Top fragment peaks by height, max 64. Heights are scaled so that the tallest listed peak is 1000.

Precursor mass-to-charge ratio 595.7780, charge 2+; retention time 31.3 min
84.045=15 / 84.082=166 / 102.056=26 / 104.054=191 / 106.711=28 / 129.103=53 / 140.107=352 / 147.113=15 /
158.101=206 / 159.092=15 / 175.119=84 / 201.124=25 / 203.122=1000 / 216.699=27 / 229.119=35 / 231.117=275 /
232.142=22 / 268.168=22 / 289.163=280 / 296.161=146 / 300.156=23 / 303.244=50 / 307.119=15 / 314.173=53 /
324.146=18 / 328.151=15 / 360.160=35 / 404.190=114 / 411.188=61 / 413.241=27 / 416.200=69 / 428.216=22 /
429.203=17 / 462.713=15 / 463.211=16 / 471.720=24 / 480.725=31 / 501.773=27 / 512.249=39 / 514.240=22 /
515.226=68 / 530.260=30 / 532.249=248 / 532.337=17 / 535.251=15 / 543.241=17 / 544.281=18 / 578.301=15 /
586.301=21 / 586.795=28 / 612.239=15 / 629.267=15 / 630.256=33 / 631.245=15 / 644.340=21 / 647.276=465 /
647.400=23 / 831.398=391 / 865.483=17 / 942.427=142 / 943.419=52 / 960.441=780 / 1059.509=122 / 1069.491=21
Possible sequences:
1. MVEK[Propionyl]DQDGGR - 90%
Modifications: propionylation on K4
Elemental formula: C47H79N15O19S
Calculated monoisotopic mass: 1189.5397 Da
Cleavages seen: 9 of 9
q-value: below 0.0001
Protein: Small ribosomal subunit protein eS19 (RPS19, P39019)
Protein positions: 112-121
Species: Homo sapiens
Measured neutral mass: 1189.541 Da
Peak labels:
84.045 → imm E-H2O
102.056 → imm E
104.054 → imm M
175.119 → y1+
201.124 → internal VE-CO
203.122 → a2+
229.119 → internal VE
231.117 → b2+
232.142 → y2+
289.163 → y3+
296.161 → internal EK[Propionyl]-H2O
300.156 → internal K[Propionyl]D
314.173 → internal EK[Propionyl]
360.160 → b3+
404.190 → y4+
411.188 → internal EK[Propionyl]D-H2O
413.241 → internal VEK[Propionyl]
416.200 → y7++
428.216 → internal K[Propionyl]DQ
429.203 → internal EK[Propionyl]D
471.720 → y8-H2O++
480.725 → y8++
514.240 → y5-H2O+
515.226 → y5-NH3+
530.260 → y9++
532.249 → y5+
543.241 → internal K[Propionyl]DQD
544.281 → b4+
629.267 → y6-H2O+
630.256 → y6-NH3+
647.276 → y6+
831.398 → y7+
942.427 → y8-H2O+
943.419 → y8-NH3+
960.441 → y8+
1059.509 → y9+

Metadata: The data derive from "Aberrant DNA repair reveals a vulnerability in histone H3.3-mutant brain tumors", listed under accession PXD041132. The sample material stems from Homo sapiens. Peptides were produced with trypsin as the protease. The measurements used Q Exactive HF as the mass spectrometer and HCD for fragmentation.